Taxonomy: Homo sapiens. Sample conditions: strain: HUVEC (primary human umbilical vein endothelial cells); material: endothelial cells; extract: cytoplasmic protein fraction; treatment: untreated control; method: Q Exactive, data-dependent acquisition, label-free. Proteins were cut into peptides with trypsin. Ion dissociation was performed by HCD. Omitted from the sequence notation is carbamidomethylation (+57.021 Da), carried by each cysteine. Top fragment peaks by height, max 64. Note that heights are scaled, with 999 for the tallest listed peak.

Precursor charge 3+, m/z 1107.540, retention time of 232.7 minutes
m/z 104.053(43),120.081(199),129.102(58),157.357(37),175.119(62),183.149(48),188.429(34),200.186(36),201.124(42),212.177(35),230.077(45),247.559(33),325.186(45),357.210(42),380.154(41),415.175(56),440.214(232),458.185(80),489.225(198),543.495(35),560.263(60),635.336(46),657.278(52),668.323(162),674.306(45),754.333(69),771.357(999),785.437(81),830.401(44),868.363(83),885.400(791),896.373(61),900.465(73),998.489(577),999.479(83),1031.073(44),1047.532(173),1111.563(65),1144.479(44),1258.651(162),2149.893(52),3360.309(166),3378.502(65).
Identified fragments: 175.119: y1 +R, 489.225: y4 +GPC, 560.263: y5 +A, 674.306: y6 +N, 771.357: y7 +P, 885.400: y8 +N, 998.489: y9 +I, 1111.563: y10 +L, 1258.651: y11 +F, 357.210: b3 +DKL, 785.437: b7, 900.465: b8 +D, 1047.532: b9 +F, 415.175: y3-17, 657.278: y6-17, 754.333: y7-17, 868.363: y8-17, 230.077: internal ND, 325.186: internal PIN, 440.214: internal PIND, 458.185: internal NDLD, 668.323: internal PINDLD, 104.053: Imm-M, 120.081: Imm-F
Rank 1: DKLDTLVDFPINDLDMSEFLINPNAGPCR at M+1
Est. probability: 0.90
Calculated mass: 3318.5901 Da | Intensity explained: 81% | From protein: Ubiquitin carboxyl-terminal hydrolase 15 (USP15, Q9Y4E8) | Residues: 846-874 | Observed mass: 3319.598 Da (M+1 peak) | Residues whose order the peaks leave open: D1-L3, D4-V7, P10-E18, G26-C28